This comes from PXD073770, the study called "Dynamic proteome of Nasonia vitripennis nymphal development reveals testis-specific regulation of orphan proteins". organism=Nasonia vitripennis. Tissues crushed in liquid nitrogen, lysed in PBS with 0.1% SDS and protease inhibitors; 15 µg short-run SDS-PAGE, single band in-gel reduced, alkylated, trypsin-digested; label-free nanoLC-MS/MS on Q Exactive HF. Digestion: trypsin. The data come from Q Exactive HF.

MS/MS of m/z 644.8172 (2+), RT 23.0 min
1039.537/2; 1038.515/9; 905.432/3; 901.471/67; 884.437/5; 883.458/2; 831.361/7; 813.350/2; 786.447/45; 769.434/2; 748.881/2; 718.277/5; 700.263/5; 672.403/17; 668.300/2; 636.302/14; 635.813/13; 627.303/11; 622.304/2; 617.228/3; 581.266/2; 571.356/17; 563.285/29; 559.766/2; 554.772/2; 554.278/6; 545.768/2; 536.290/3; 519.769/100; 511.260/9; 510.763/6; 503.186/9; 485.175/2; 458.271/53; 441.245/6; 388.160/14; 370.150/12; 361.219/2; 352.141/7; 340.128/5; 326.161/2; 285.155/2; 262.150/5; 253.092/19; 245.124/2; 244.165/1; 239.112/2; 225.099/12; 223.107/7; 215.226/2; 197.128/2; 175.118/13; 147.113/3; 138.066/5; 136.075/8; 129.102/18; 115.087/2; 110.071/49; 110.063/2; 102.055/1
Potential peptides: {"YSHDNTLPVSR": 0.99}
Elemental formula: C55H85N17O19
Precursor mass error: -0.7 ppm
Intensity explained: 86%
Bonds covered: 10 of 10
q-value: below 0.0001
From protein: Proteasome subunit alpha type (100118637, A0A7M7GCB5)
Protein positions: 97-107
Organism: Nasonia vitripennis
Precursor neutral mass: 1287.620 Da
Fragment ions: y9^2+ at 519.769 | y8 at 901.471 | y4 at 458.271 | immonium H at 110.071 | y7 at 786.447 | y10^2+ at 563.285 | HD internal at 253.092 | y6 at 672.403 | y5 at 571.356 | b3 at 388.160 | p-NH3^2+ at 636.302 | p-H2O^2+ at 635.813 | y1 at 175.118 | b3-H2O at 370.150 | SH internal at 225.099 | y9-NH3^2+ at 511.260 | b4 at 503.186 | immonium Y at 136.075 | a2 at 223.107 | b7 at 831.361 | y4-NH3 at 441.245 | y10-H2O^2+ at 554.278 | y9-H2O^2+ at 510.763 | y2 at 262.150 | y8-NH3 at 884.437 | b6 at 718.277 | b6-H2O at 700.263 | b5 at 617.228 | b7-H2O at 813.350 | PV internal at 197.128 | y2-NH3 at 245.124 | y8-H2O at 883.458 | y10-NH3^2+ at 554.772 | b4-H2O at 485.175 | y3 at 361.219